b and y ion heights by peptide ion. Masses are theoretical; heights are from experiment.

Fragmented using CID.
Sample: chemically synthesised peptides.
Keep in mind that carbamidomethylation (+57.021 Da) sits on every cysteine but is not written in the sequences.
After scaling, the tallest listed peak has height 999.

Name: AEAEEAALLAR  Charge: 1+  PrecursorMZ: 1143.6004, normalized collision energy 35
401.167	20	b(4)
472.324	50	y(4)
530.209	10	b(5)
543.361	40	y(5)
601.246	30	b(6)
614.398	350	y(6)
672.284	80	b(7)
743.441	390	y(7)
785.368	120	b(8)
872.484	30	y(8)
898.452	60	b(9)
943.521	999	y(9)
969.489	30	b(10)
1072.563	20	y(10)

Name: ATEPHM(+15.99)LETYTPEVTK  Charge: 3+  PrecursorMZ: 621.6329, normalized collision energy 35
248.160	19	y(2)
287.166	74	y(5)^2
302.135	37	b(3)
337.690	74	y(6)^2
347.229	19	y(3)
398.687	55	b(7)^2
419.221	92	y(7)^2
463.208	389	b(8)^2
469.745	74	y(8)^2
476.271	19	y(4)
513.732	314	b(9)^2
536.246	55	b(5)
573.324	999	y(5)
595.263	296	b(10)^2
645.787	333	b(11)^2
674.372	851	y(6)
683.282	19	b(6)
732.856	111	y(12)^2
758.835	37	b(13)^2
781.382	906	y(13)^2
796.366	74	b(7)
808.369	55	b(14)^2
837.435	684	y(7)
845.903	721	y(14)^2
858.893	19	b(15)^2
896.427	55	y(15)^2
925.408	259	b(8)
938.483	444	y(8)
1026.456	130	b(9)
1067.526	37	y(9)
1189.519	37	b(10)
1290.567	19	b(11)

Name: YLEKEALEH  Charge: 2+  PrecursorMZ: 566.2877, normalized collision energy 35
267.650	10	b(4)^2
277.155	280	b(2)
285.119	110	y(2)
363.693	40	y(6)^2
398.203	130	y(3)
406.197	120	b(3)
424.232	30	b(7)^2
428.214	180	y(7)^2
469.241	270	y(4)
484.756	430	y(8)^2
488.753	20	b(8)^2
534.292	170	b(4)
598.283	400	y(5)
663.335	130	b(5)
726.378	549	y(6)
734.372	140	b(6)
847.456	240	b(7)
855.421	999	y(7)
968.505	60	y(8)
976.499	839	b(8)

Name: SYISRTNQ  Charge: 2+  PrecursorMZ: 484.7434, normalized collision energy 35
147.076	40	y(1)
251.103	649	b(2)
261.119	40	y(2)
359.696	370	y(6)^2
362.167	80	y(3)
364.187	300	b(3)
411.709	50	b(7)^2
441.227	40	y(7)^2
451.219	60	b(4)
518.268	110	y(4)
605.300	749	y(5)
607.320	120	b(5)
708.367	90	b(6)
718.384	999	y(6)
822.410	200	b(7)

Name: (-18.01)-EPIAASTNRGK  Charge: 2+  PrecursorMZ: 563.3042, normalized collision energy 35
204.134	20	y(2)
209.092	20	b(2)
322.176	150	b(3)
331.683	40	y(6)^2
360.235	30	y(3)
367.201	70	y(7)^2
393.213	649	b(4)
402.720	270	y(8)^2
459.262	120	y(9)^2
464.250	160	b(5)
474.278	120	y(4)
551.282	40	b(6)
575.326	250	y(5)
662.358	999	y(6)
733.395	519	y(7)
804.432	150	y(8)
917.516	30	y(9)
922.474	50	b(9)
979.496	50	b(10)

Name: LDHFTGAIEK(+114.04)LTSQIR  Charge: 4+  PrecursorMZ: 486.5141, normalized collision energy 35
175.119	40	y(1)
208.634	10	y(3)^2
229.118	20	b(2)
252.150	60	y(4)^2
288.203	120	y(2)
302.674	90	y(5)^2
307.650	30	b(5)^2
336.161	30	b(6)^2
359.216	40	y(6)^2
363.540	40	y(8)^3
366.177	20	b(3)
371.680	90	b(7)^2
401.235	330	y(9)^3
409.544	40	b(10)^3
416.262	150	y(3)
424.914	40	y(10)^3
428.222	250	b(8)^2
443.921	70	y(11)^3
447.238	210	b(11)^3
477.604	999	y(12)^3
480.285	20	y(7)^2
492.743	50	b(9)^2
503.294	370	y(4)
509.932	30	b(13)^3
513.246	20	b(4)
526.626	140	y(13)^3
544.807	819	y(8)^2
552.618	10	b(14)^3
572.313	30	y(14)^3
590.312	20	b(15)^3
601.349	260	y(9)^2
604.341	330	y(5)
610.655	80	y(15)^3
613.812	100	b(10)^2
614.293	100	b(5)
636.867	60	y(10)^2
665.378	150	y(11)^2
670.354	180	b(11)^2
671.315	90	b(6)
717.425	50	y(6)
720.878	50	b(12)^2
742.352	509	b(7)
764.394	20	b(13)^2
828.423	20	b(14)^2
855.436	70	b(8)
857.965	10	y(14)^2
984.479	20	b(9)

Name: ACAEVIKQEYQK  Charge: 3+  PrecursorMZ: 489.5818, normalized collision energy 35
232.075	70	b(2)
303.112	10	b(3)
412.219	20	y(6)^2
438.235	10	y(3)
468.761	10	y(7)^2
518.295	30	y(8)^2
582.817	60	y(9)^2
618.335	999	y(10)^2
644.307	10	b(6)
695.336	20	y(5)
698.350	180	y(11)^2

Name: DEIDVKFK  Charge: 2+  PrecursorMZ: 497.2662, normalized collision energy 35
147.113	20	y(1)
245.077	759	b(2)
261.176	40	y(4)^2
294.181	160	y(2)
318.689	20	y(5)^2
358.161	100	b(3)
375.231	440	y(6)^2
422.276	180	y(3)
424.213	30	b(7)^2
439.753	380	y(7)^2
473.188	240	b(4)
521.345	370	y(4)
572.256	110	b(5)
636.372	939	y(5)
700.351	20	b(6)
749.456	999	y(6)
847.420	80	b(7)

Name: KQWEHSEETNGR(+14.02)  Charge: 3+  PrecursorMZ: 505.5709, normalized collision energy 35
180.603	10	y(3)^2
189.135	110	y(1)
222.124	50	b(3)^2
231.127	20	y(4)^2
246.156	110	y(2)
257.161	60	b(2)
286.645	30	b(4)^2
295.648	10	y(5)^2
355.174	280	b(5)^2
360.199	210	y(3)
398.690	280	b(6)^2
403.686	280	y(7)^2
443.240	160	b(3)
461.247	579	y(4)
463.212	480	b(7)^2
472.215	549	y(8)^2
527.733	360	b(8)^2
536.736	130	y(9)^2
572.283	120	b(4)
578.257	100	b(9)^2
590.289	719	y(5)
629.776	919	y(10)^2
635.278	80	b(10)^2
663.789	50	b(11)^2
693.805	999	y(11)^2
709.342	300	b(5)
719.332	360	y(6)
796.374	30	b(6)
806.364	490	y(7)
925.416	20	b(7)
943.423	40	y(8)
1054.459	20	b(8)
1072.465	30	y(9)

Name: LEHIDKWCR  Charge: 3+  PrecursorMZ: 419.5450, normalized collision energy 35
175.119	20	y(1)
243.134	190	b(2)
261.118	60	y(3)^2
304.656	20	b(5)^2
325.166	120	y(4)^2
335.150	90	y(2)
368.703	40	b(6)^2
380.193	120	b(3)
382.679	100	y(5)^2
439.221	280	y(6)^2
461.743	20	b(7)^2
493.277	30	b(4)
507.751	999	y(7)^2
521.229	160	y(3)
572.272	340	y(8)^2
608.304	70	b(5)
649.324	40	y(4)
736.399	30	b(6)
764.351	60	y(5)
877.435	10	y(6)

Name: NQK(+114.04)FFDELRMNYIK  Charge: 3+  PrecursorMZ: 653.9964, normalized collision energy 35
243.109	80	b(2)
260.197	20	y(2)
390.195	20	b(5)^2
412.726	30	y(6)^2
423.260	50	y(3)
469.268	400	y(7)^2
485.247	170	b(3)
512.230	10	b(7)^2
533.789	380	y(8)^2
537.303	30	y(4)
568.772	30	b(8)^2
591.303	290	y(9)^2
632.315	70	b(4)
664.837	390	y(10)^2
668.344	20	y(5)
712.343	10	b(10)^2
738.371	999	y(11)^2
769.364	50	b(11)^2
779.383	30	b(5)
824.445	30	y(6)
850.896	120	b(12)^2
859.440	739	y(12)^2
894.410	60	b(6)
907.438	150	b(13)^2
923.469	80	y(13)^2
937.529	20	y(7)
1023.453	40	b(7)
1066.571	20	y(8)
1136.537	10	b(8)

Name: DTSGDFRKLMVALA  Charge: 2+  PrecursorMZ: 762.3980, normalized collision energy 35
217.082	10	b(2)
274.176	10	y(3)
361.135	20	b(4)
373.245	20	y(4)
454.217	10	b(8)^2
476.162	90	b(5)
504.285	90	y(5)
510.759	70	b(9)^2
524.820	180	y(9)^2
576.279	100	b(10)^2
582.334	70	y(10)^2
610.845	60	y(11)^2
617.369	90	y(6)
623.231	110	b(6)
625.814	370	b(11)^2
654.361	220	y(12)^2
661.332	270	b(12)^2
704.884	999	y(13)^2
717.874	949	b(13)^2
745.464	100	y(7)
779.332	140	b(7)
901.565	70	y(8)
907.427	130	b(8)
1020.511	230	b(9)
1048.634	160	y(9)
1151.551	180	b(10)
1163.661	20	y(10)
1220.682	30	y(11)
1250.620	140	b(11)
1307.714	20	y(12)
1321.657	50	b(12)